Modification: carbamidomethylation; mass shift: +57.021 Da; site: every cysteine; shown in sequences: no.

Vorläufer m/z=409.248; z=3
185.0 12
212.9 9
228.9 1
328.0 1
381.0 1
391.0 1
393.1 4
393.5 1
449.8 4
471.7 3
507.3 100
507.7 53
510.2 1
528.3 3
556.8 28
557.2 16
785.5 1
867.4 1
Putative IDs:
#1 IVDLFQHIIK (50%)
#2 IVDLFQHILK (50%)
Leucine and isoleucine cannot be told apart here.
Observed mass: 1224.722 Da
Ions assigned (first sequence):
507.3 y8(2+)
556.8 y9(2+)
185.0 a2
212.9 b2
449.8 y7(2+)
393.1 y6(2+)
328.0 b3
510.2 y4
785.5 y6

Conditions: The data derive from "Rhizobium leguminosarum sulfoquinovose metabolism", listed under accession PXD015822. Species: Rhizobium cf. leguminosarum. Recorded for this sample: material: whole cell lysate; treatment: sulfoquinovose. Proteins were proteolysed with trypsin. Instrument = LTQ Orbitrap Elite; fragmentation = CID. Low-resolution MS/MS; allow 0.5 m/z on fragment masses.